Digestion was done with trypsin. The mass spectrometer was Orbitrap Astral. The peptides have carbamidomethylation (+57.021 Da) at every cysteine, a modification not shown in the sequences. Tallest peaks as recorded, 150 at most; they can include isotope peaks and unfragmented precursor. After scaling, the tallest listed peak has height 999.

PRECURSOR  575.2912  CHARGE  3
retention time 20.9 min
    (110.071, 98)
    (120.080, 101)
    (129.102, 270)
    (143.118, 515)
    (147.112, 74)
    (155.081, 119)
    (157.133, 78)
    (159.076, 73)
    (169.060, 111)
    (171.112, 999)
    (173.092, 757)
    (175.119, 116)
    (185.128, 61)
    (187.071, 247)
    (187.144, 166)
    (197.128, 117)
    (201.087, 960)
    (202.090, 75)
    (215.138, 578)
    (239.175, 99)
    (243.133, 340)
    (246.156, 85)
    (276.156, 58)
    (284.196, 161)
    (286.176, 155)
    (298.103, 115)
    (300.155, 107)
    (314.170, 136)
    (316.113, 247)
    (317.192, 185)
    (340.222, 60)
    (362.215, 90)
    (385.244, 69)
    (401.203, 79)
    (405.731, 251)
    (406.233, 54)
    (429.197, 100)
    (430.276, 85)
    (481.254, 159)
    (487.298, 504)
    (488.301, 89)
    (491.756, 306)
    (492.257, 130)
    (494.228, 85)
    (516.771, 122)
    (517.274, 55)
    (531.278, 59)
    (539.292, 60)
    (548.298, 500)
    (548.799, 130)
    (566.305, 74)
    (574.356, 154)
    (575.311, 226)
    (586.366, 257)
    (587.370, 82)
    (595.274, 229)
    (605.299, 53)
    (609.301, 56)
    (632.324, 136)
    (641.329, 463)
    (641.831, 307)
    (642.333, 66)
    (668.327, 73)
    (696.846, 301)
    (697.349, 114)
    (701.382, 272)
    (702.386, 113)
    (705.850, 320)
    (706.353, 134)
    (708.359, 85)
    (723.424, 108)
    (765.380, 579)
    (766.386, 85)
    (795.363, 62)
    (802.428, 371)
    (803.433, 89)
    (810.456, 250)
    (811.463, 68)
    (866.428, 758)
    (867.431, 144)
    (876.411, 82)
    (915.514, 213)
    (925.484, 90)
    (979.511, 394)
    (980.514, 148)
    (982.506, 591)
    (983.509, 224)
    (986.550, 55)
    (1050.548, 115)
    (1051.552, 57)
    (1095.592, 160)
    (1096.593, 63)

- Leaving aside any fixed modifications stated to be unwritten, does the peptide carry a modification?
  No, there is none to report.

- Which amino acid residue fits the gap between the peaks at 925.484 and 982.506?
  Measured gap 57.022 versus residue mass 57.021: a match to glycine (G).

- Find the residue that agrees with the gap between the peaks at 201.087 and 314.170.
  They sit 113.083 apart, and that matches leucine or isoleucine (L/I) (residue mass 113.084).

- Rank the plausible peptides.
    AEIEGEIGDSHVGLAAR: 99%

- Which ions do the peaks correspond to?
  175.119 = y1 | 246.156 = y2 | 317.192 = y3 | 430.276 = y4 | 487.298 = y5 | 586.366 = y6 | 723.424 = y7 | 362.215 = y7^2+ | 810.456 = y8 | 405.731 = y8^2+ | 925.484 = y9 | 982.506 = y10 | 491.756 = y10^2+ | 1095.592 = y11 | 548.298 = y11^2+ | 641.329 = y13^2+ | 705.850 = y14^2+ | 201.087 = b2 | 314.170 = b3 | 539.292 = y11-H2O^2+ | 632.324 = y13-H2O^2+ | 696.846 = y14-H2O^2+ | 173.092 = a2 | 286.176 = a3 | 157.133 = int. LA-CO | 159.076 = int. EG-CO | 169.060 = int. EG-H2O | 185.128 = int. LA | 187.071 = int. EG | 215.138 = int. EI-CO | 243.133 = int. EI | 298.103 = int. EGE-H2O | 300.155 = int. IEG | 316.113 = int. EGE | 429.197 = int. EIEG | 110.071 = immonium H | 202.090 = b2 13C | 406.233 = y8^2+ 13C | 488.301 = y5 13C | 492.257 = y10^2+ 13C | 548.799 = y11^2+ 13C | 587.370 = y6 13C | 641.831 = y13^2+ 13C | 642.333 = y13^2+ 13C2 | 697.349 = y14-H2O^2+ 13C | 706.353 = y14^2+ 13C | 811.463 = y8 13C | 983.509 = y10 13C | 1096.593 = y11 13C
Probably mixed in: VALTGLTM[Oxidation]AEK, 2+, precursor 575.31. Ions: 147.112 = y1 | 171.112 = b2 | 276.156 = y2 | 284.196 = b3 | 385.244 = b4 | 494.228 = y4 | 595.274 = y5 | 708.359 = y6 | 765.380 = y7 | 803.433 = b8 | 866.428 = y8 | 979.511 = y9 | 1050.548 = y10